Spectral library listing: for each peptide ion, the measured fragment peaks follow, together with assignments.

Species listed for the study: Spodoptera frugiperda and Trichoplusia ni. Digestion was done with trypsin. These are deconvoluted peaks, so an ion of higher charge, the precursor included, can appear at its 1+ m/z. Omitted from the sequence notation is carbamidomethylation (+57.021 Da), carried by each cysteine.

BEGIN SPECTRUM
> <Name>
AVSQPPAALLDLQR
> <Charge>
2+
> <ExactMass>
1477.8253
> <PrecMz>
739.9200
- 129.103;4
- 130.086;1
- 143.118;6 a2
- 147.113;2
- 169.097;1 int PA
- 171.113;8 b2
- 216.098;5 int SQ
- 240.134;2 b3-H2O
- 257.161;2
- 258.144;1 b3
- 262.140;4
- 275.172;2
- 325.152;2
- 361.209;2
- 368.195;1 b4-H2O
- 411.223;1
- 416.262;4 y3
- 531.290;2 y4
- 557.331;6
- 644.376;3 y5
- 678.383;2
- 688.376;1
- 689.376;2
- 757.458;4 y6
- 789.403;1
- 790.403;1
- 828.496;4 y7
- 899.531;4 y8
- 921.444;4
- 996.587;26 y9
- 1075.617;3
- 1093.637;100 y10
- 1102.602;2
- 1116.562;2
- 1118.556;1
- 1204.670;1 y11-NH3
- 1218.630;5
- 1308.728;2 y12
- 1349.664;2
- 1477.764;10
END SPECTRUM
Match confidence: 99%